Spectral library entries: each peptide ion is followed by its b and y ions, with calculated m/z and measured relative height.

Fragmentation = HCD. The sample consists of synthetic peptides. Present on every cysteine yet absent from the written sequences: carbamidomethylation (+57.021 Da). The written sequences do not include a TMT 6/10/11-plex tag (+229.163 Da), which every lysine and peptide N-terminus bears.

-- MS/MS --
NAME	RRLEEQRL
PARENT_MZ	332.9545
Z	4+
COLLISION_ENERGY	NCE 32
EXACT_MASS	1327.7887
132.102   110 <y(1)>
181.462   210 <b(2)+++>
193.639   70 <b(1)++>
262.171   380 <b(4)+++>
271.690   70 <b(2)++>
288.203   170 <y(2)>
305.185   999 <b(5)+++>
347.872   310 <b(6)+++>
386.271   50 <b(1)>
392.753   70 <b(4)++>
416.262   380 <y(3)>
457.274   200 <b(5)++>
521.304   170 <b(6)++>
545.304   200 <y(4)>
674.347   150 <y(5)>
787.431   70 <y(6)>

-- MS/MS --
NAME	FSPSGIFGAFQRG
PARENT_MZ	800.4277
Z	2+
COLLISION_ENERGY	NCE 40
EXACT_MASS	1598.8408
232.140   120 <y(2)>
360.199   120 <y(3)>
377.239   999 <b(1)>
464.271   919 <b(2)>
507.267   90 <y(4)>
578.305   90 <y(5)>
635.326   260 <y(6)>
648.355   190 <b(4)>
705.377   829 <b(5)>
782.394   330 <y(7)>
818.461   579 <b(6)>
952.500   140 <y(9)>
965.529   200 <b(7)>
1022.551   330 <b(8)>
1039.532   200 <y(10)>
1093.588   260 <b(9)>
1136.585   849 <y(11)>
1223.617   579 <y(12)>

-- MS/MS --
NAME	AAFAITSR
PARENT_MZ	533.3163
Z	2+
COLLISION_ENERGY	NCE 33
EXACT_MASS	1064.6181
175.119   739 <y(1)>
262.151   70 <y(2)>
301.207   390 <b(1)>
363.199   110 <y(3)>
372.244   280 <b(2)>
476.283   70 <y(4)>
519.313   400 <b(3)>
547.320   210 <y(5)>
590.350   999 <b(4)>
694.388   230 <y(6)>
703.434   749 <b(5)>
765.425   390 <y(7)>
804.482   310 <b(6)>
891.514   150 <b(7)>

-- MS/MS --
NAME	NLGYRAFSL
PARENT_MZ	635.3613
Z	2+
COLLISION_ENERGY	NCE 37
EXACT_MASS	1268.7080
132.102   155 <y(1)>
219.134   621 <y(2)>
344.213   899 <b(1)>
366.202   67 <y(3)>
417.245   999 <b(5)++>
452.764   189 <b(6)++>
457.297   422 <b(2)>
514.319   721 <b(3)>
526.298   355 <b(7)++>
569.814   511 <b(8)++>
593.341   89 <y(5)>
677.382   544 <b(4)>
756.404   67 <y(6)>
813.425   544 <y(7)>
926.509   466 <y(8)>

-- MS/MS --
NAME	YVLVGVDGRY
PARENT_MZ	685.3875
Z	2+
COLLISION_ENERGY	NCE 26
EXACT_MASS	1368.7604
182.081   20 <y(1)>
338.182   10 <y(2)>
393.234   150 <b(1)>
395.204   979 <y(3)>
492.302   190 <b(2)>
510.231   20 <y(4)>
594.851   320 <b(9)++>
605.386   200 <b(3)>
609.299   10 <y(5)>
666.321   160 <y(6)>
704.454   270 <b(4)>
761.476   90 <b(5)>
765.389   110 <y(7)>
860.544   130 <b(6)>
878.473   190 <y(8)>
975.571   999 <b(7)>
977.541   250 <y(9)>
1032.593   20 <b(8)>

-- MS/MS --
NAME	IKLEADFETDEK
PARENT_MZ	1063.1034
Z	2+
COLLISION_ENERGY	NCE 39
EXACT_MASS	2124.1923
343.254   170 <b(1)>
376.276   999 <y(1)>
505.318   699 <y(2)>
564.855   60 <b(6)++>
620.345   100 <y(3)>
700.512   390 <b(2)>
702.911   40 <b(8)++>
721.393   160 <y(4)>
753.434   50 <b(9)++>
810.948   40 <b(10)++>
813.596   140 <b(3)>
850.436   80 <y(5)>
891.980   90 <y(11)++>
942.639   190 <b(4)>
997.504   220 <y(6)>
1013.676   70 <b(5)>
1112.531   40 <y(7)>
1128.703   330 <b(6)>
1183.568   70 <y(8)>
1275.771   40 <b(7)>
1312.611   50 <y(9)>
1404.814   50 <b(8)>
1620.889   90 <b(10)>

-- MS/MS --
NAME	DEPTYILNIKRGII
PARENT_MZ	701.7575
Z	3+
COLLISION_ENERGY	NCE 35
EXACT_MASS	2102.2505
345.197   555 <b(1)>
474.240   666 <b(2)>
578.392   111 <y(8)++>
672.340   333 <b(4)>
815.516   999 <y(12)++>
823.482   111 <b(10)++>
835.404   666 <b(5)>
880.038   555 <y(13)++>
948.488   333 <b(6)>
1042.693   111 <y(7)>

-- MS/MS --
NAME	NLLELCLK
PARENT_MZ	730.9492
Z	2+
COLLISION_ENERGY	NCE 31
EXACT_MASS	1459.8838
344.213   679 <b(1)>
376.276   709 <y(1)>
457.297   879 <b(2)>
489.360   380 <y(2)>
570.381   739 <b(3)>
649.390   709 <y(3)>
699.424   999 <b(4)>
762.474   889 <y(4)>
812.508   490 <b(5)>
891.517   949 <y(5)>
972.539   370 <b(6)>
1004.601   879 <y(6)>
1085.623   360 <b(7)>
1117.685   509 <y(7)>

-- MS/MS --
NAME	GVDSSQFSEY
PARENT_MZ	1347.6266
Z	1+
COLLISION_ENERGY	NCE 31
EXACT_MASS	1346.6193
287.192   120 <b(1)>
386.260   170 <b(2)>
501.287   999 <b(3)>
588.319   280 <b(4)>
675.351   340 <b(5)>
803.410   759 <b(6)>
950.478   480 <b(7)>
1037.510   300 <b(8)>
1166.553   340 <b(9)>